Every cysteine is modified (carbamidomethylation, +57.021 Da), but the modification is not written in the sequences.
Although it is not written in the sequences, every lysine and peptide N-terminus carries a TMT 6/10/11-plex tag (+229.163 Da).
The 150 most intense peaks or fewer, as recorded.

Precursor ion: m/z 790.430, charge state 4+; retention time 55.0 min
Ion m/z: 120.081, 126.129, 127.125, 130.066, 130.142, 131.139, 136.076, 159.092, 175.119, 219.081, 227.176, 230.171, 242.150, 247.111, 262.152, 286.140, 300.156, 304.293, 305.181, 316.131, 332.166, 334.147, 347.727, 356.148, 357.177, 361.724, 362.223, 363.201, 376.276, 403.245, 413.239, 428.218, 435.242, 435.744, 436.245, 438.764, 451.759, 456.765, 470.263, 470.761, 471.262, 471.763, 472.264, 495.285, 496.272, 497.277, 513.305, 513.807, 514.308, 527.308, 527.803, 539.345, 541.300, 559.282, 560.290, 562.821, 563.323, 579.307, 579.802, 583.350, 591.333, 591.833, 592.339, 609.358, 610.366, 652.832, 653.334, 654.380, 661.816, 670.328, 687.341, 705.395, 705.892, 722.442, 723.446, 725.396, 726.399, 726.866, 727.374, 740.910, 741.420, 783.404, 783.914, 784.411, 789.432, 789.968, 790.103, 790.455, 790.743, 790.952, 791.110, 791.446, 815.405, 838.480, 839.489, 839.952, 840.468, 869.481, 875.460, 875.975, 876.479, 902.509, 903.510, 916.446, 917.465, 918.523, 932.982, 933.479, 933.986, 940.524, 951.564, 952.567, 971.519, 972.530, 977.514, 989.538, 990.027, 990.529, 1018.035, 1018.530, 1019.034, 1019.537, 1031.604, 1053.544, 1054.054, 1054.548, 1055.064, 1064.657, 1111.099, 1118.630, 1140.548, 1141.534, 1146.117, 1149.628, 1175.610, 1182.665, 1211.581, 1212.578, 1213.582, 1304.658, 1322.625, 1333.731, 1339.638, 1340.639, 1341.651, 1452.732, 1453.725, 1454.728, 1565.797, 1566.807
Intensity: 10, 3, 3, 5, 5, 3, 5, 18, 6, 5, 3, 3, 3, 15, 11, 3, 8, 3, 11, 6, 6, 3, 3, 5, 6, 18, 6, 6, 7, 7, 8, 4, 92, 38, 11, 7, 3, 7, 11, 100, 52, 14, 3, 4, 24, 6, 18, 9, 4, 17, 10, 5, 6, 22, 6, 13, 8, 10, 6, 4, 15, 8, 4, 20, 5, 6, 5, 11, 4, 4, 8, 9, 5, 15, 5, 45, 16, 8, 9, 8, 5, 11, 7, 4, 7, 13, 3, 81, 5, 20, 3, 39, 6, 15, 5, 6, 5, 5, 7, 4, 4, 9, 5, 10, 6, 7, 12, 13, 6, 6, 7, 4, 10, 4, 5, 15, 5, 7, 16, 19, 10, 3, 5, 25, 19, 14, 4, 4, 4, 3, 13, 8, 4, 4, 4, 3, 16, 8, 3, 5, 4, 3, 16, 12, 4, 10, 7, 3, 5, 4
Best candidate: EHLLM(+15.99)ALAGIDALLIQASHTQQPAESR
Est. probability: 99%
PTMs: oxidation on M5
Molecular formula: C134[13C]4H229N38[15N]O43S
Calculated monoisotopic mass: 3157.6757 Da
From protein: Heparan sulfate proteoglycan 2 (Hspg2, F1LTJ5)
Protein positions: 1091-1117
Order not shown by the fragments: E1-H2, S18-H19, P23-E25
Assignments: y1 (175.119), y2 (262.152), y5 (559.282), y6 (687.341), y7 (815.405), y8 (916.446), y10 (1140.548), y11 (1211.581), y12 (1339.638), y12++ (670.328), y13 (1452.732), y13++ (726.866), y14 (1565.797), y14++ (783.404), y15++ (839.952), y16++ (875.460), y17++ (932.982), y18++ (989.538), y19++ (1018.035), y20++ (1053.544), b2 (496.272), b3 (609.358), b3++ (305.181), b4 (722.442), b4++ (361.724), b5 (869.481), b5++ (435.242), b6 (940.524), b6++ (470.761), b7++ (527.308), b8++ (562.821), b9++ (591.333), b11++ (705.395), b12++ (740.910), y12-NH3 (1322.625), y12-NH3++ (661.816), M(+15.99)A internal (219.081), LL internal (227.176), IQ internal (242.150), GID internal (286.140), IDA internal (300.156), LM(+15.99)A internal (332.166), AGID internal (357.177), IDAL internal (413.239), whole tag (230.171), reporter ion (126.129), reporter ion (127.125), reporter ion (130.142), reporter ion (131.139), b4++ 13C (362.223), b5++ 13C (435.744), b5++ 13C2 (436.245), b6++ 13C (471.262), b6++ 13C2 (471.763), b6++ 13C3 (472.264), b2 13C (497.277), y5 13C (560.290), b8++ 13C (563.323), b9++ 13C (591.833), b9++ 13C2 (592.339), b3 13C (610.366), b11++ 13C (705.892), b4 13C (723.446), y13++ 13C (727.374), y17++ 13C (933.479), y17++ 13C2 (933.986), y19++ 13C (1018.530), y19++ 13C2 (1019.034), y19++ 13C3 (1019.537), y20++ 13C (1054.054), y20++ 13C2 (1054.548), y11 13C (1212.578), y11 13C2 (1213.582), y12 13C (1340.639), y12 13C2 (1341.651), y13 13C (1453.725), y13 13C2 (1454.728), y14 13C (1566.807)

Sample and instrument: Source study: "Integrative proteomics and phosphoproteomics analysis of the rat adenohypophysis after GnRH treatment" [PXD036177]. organism=Rattus norvegicus. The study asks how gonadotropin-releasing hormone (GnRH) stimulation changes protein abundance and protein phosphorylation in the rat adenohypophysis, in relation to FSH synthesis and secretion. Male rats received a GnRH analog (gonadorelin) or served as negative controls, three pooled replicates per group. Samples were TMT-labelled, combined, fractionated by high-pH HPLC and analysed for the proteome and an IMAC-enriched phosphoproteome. Sample details: material: adenohypophysis; multiplexed conditions: negative control and GnRH (gonadorelin) treated. The sample was digested using trypsin. Which instrument and fragmentation? Q Exactive HF and HCD.